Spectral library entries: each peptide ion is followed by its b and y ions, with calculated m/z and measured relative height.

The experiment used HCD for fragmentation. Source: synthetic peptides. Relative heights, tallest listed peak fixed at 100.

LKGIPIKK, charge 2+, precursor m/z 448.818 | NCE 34
147.113	25	y1
242.186	19	b2
275.208	38	y2
299.208	13	b3
388.292	4	y3
392.276	36	y7++
412.292	5	b4
485.345	100	y4
509.345	11	b5
598.429	6	y5
622.429	4	b6
655.450	90	y6
750.524	2	b7
783.545	20	y7

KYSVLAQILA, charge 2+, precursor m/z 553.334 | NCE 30
203.139	42	y2
292.166	1	b2
316.223	3	y3
331.697	14	b6++
379.198	1	b3
395.727	18	b7++
444.282	2	y4
452.269	4	b8++
478.266	5	b4
591.350	22	b5
662.387	19	b6
790.446	100	b7
903.530	87	b8
1016.614	2	b9

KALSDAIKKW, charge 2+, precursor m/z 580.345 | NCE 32
200.139	27	b2
205.097	70	y1
313.223	27	b3
333.192	87	y2
461.287	40	y3
478.300	100	b9++
515.282	30	b5
516.298	17	y9++
586.320	40	b6
645.408	20	y5
699.404	97	b7
760.435	20	y6
827.499	100	b8
847.467	47	y7
955.594	17	b9
960.551	53	y8
1031.588	57	y9

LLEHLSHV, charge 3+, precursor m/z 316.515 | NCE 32
118.086	19	y1
255.145	100	y2
296.664	86	y5++
342.177	95	y3
361.185	7	y6++
417.727	5	y7++
455.261	47	y4
493.277	12	b4
592.320	26	y5
721.363	11	y6

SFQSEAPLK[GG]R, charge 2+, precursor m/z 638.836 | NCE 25
175.119	11	y1
235.108	17	b2
363.166	24	b3
417.257	5	y2
450.198	9	b4
521.786	32	y8++
579.241	12	b5
595.320	7	y9++
627.394	100	y4
650.278	15	b6
698.431	65	y5
827.473	28	y6
914.505	97	y7
1042.564	17	y8

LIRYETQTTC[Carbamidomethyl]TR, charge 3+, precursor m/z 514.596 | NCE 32
175.119	9	y1
218.602	1	y3++
227.175	7	b2
269.126	7	y4++
276.167	14	y2
338.195	6	b5++
383.277	10	b3
388.719	6	b6++
436.197	37	y3
537.245	63	y4
546.340	6	b4
638.293	100	y5
658.307	25	y10++
675.382	45	b5
714.849	12	y11++
766.351	12	y6
776.430	26	b6
867.399	5	y7
904.489	15	b7

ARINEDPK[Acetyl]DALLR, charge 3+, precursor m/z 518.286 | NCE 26
175.119	3	y1
228.146	2	b2
288.203	4	y2
292.661	1	b5++
350.175	3	b6++
401.287	5	y3
427.758	100	y7++
455.272	4	b4
472.324	12	y4
483.754	2	b8++
485.272	3	y8++
541.267	3	b9++
576.786	2	b10++
584.315	9	b5
587.351	45	y5
699.342	63	b6
757.457	11	y6
796.395	3	b7
854.509	16	y7

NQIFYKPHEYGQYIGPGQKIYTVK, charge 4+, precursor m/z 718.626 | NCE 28
147.113	17	y1
243.109	100	b2
246.181	7	y2
347.229	5	y3
356.193	33	b3
503.261	5	b4
510.292	6	y4
514.769	2	b8++
517.306	25	y9++
545.816	33	y10++
579.291	3	b9++
602.358	9	y11++
623.376	7	y5
660.822	2	b10++
661.011	4	y17+++
666.325	4	b5
683.890	7	y12++
689.333	3	b11++
693.362	19	y18+++
736.060	12	y19+++
747.919	2	y13++
751.471	5	y6
753.362	16	b12++
776.430	8	y14++
790.414	12	y20+++
794.420	1	b6
834.894	7	b13++
839.437	49	y21+++
842.425	2	b21+++
857.962	9	y15++
877.132	48	y22+++
879.530	2	y7
891.436	3	b14++
909.131	2	b23+++
919.947	2	b15++
922.483	9	y16++
936.551	5	y8
991.013	5	y17++
1033.604	18	y9
1039.539	38	y18++
1090.625	37	y10
1185.118	3	y20++
1203.710	4	y11
1366.773	2	y12

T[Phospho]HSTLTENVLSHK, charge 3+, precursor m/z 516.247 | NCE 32
147.113	9	y1
242.648	5	y4++
284.172	23	y2
292.182	5	y5++
319.080	3	b2
349.203	10	y6++
371.204	43	y3
413.725	4	y7++
464.248	8	y8++
484.288	100	y4
507.160	4	b4
520.790	2	y9++
583.356	34	y5
614.830	6	y11++
620.244	9	b5
683.360	2	y12++
697.399	45	y6
721.292	2	b6
826.442	18	y7
850.334	4	b7
927.489	8	y8
964.377	7	b8
1040.573	1	y9

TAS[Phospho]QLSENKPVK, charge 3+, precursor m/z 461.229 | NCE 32
147.113	74	y1
173.092	46	b2
246.181	16	y2
293.190	15	y5++
343.234	72	y3
357.711	5	y6++
401.227	29	y7++
457.769	18	y8++
471.329	14	y4
521.798	6	y9++
585.372	25	y5
605.297	8	y10++
714.414	27	y6
801.446	100	y7
914.531	32	y8